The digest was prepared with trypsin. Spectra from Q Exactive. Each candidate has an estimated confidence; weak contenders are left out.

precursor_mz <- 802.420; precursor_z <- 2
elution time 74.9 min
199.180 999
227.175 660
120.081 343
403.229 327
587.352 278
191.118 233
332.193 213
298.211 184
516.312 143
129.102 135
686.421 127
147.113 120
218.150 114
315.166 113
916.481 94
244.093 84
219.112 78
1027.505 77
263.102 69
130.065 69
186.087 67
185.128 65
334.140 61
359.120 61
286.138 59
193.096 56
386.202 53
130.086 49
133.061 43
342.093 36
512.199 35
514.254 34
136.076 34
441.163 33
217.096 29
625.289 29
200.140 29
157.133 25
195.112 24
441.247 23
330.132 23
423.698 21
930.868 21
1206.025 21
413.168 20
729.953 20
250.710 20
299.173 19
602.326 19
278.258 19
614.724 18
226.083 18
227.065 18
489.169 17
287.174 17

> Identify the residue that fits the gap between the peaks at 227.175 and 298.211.
The separation is 71.036, consistent with alanine (A) at residue mass 71.037.

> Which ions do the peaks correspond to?
147.113 [y1 +K]; 218.150 [y2 +A]; 332.193 [y3 +N]; 403.229 [y4 +A]; 516.312 [y5 +L]; 587.352 [y6 +A]; 686.421 [y7 +V]; 916.481 [y9 +DD]; 227.175 [b2 +LI]; 298.211 [b3 +A]; 129.102 [y1-H2O]; 130.086 [y1-NH3]; 200.140 [y2-H2O]; 315.166 [y3-NH3]; 386.202 [y4-NH3]; 1027.505 [y10-NH3]; 514.254 [y10-NH3(2+)]; 199.180 [a2]; 157.133 [internal IA-CO]; 185.128 [internal IA]; 186.087 [internal AN]; 191.118 [internal AF-CO]; 219.112 [internal AF]; 244.093 [internal DQ]; 263.102 [internal FD]; 286.138 [internal DVA]; 299.173 [internal LAN]; 330.132 [internal DDV]; 334.140 [internal AFD]; 359.120 [internal DQD]; 120.081 [imm F]

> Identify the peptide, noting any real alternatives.
LIAFDQDDVALANAK
How sure: 99%

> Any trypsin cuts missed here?
It has none.

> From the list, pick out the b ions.
b2 and b3.

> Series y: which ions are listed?
y1, y2, y3, y4, y5, y6, y7 and y9.

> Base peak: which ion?
The identity of the m/z 199.180 peak is a2: the first 2 residues (LI), charge 1+, minus CO.